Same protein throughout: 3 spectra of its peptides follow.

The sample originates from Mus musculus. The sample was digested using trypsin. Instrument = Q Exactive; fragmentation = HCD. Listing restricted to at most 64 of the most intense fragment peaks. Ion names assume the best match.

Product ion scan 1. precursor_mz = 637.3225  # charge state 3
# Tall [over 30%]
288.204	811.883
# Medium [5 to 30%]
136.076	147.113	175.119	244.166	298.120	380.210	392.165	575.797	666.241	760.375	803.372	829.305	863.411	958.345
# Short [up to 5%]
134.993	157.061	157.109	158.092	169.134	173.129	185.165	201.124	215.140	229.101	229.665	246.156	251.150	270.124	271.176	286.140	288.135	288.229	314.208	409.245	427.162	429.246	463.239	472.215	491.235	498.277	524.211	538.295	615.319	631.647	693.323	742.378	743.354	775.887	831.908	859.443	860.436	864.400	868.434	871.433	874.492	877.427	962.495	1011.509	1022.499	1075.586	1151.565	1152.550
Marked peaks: y1 +R = 175.119, y2 +I = 288.204, y6++ = 380.210, y9++ +VYE = 575.797, y14++ = 877.427, b6 = 760.375, b7 +V = 859.443, b8 +Y = 1022.499, b13++ = 811.883, y1-H2O = 157.109, y1-NH3 = 158.092, y2-NH3 = 271.176, y7-NH3 = 871.433, b6-NH3 = 743.354, b13-NH3++ = 803.372, precursor-NH3+++ = 631.647, int. ARED = 472.215, imm. Y = 136.076
Interpretation: RNFQVDVYEAREDIR
Confidence in the match: very strong

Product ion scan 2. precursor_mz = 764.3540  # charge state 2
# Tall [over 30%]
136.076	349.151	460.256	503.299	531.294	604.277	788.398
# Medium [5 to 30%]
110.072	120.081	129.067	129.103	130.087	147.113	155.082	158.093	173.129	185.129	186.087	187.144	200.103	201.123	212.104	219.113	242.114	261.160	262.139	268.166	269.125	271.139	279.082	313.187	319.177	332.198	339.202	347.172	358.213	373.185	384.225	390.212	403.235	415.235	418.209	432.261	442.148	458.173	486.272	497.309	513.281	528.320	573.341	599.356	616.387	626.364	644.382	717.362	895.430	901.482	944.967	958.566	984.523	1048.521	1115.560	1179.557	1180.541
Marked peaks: y1 +K = 147.113, y2 +D = 262.139, y5 +PNM = 604.277, y6 +L = 717.362, y7 +A = 788.398, y8 +I = 901.482, y9 +M[+15.9949] = 1048.521, y10 +M = 1179.557, b2 +NA = 186.087, b3 +Y = 349.151, y1-H2O = 129.103, y1-NH3 = 130.087, y9-CH4SO = 984.523, y10-CH4SO = 1115.560, a2 = 158.093, int. YMM[+15.9949] = 442.148, int. PNMD = 458.173, imm. Y = 136.076
Interpretation: NAYMM[+15.9949]IALPNMDK
Confidence in the match: very strong

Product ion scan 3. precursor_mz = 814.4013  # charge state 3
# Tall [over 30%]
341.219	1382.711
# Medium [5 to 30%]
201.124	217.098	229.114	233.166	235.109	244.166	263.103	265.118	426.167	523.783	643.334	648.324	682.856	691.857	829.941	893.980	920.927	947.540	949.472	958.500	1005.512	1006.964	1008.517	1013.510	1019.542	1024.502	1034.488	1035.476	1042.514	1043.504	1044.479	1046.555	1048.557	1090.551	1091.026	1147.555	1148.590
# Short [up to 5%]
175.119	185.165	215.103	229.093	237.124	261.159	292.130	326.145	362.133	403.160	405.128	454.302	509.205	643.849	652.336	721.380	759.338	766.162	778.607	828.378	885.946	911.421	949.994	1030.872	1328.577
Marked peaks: y2 +PK = 244.166, y3 +P = 341.219, y4 +I = 454.302, y10 = 1148.590, y11++ +H = 643.334, y12 +P = 1382.711, y12++ = 691.857, y14++ +YI = 829.941, y15++ +Q = 893.980, y17++ +TQ = 1008.517, y19++ +DY = 1147.555, b2 +FD = 263.103, b3 +Y = 426.167, y12-H2O++ = 682.856, y16-NH3++ = 949.472, b4-H2O = 509.205, a2 = 235.109, int. YT-CO = 237.124, int. YT = 265.118, int. QY = 292.130
Interpretation: FDYTQQYIPHGYMELTIPPK
Confidence in the match: very strong

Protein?
Kynurenine 3-monooxygenase (Kmo, Q91WN4).

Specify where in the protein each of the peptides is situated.
RNFQVDVYEAREDIR (30-44), FDYTQQYIPHGYMELTIPPK (183-202), NAYMMIALPNMDK (219-231).

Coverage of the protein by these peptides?
The covered part amounts to 48 of 479 residues (10%).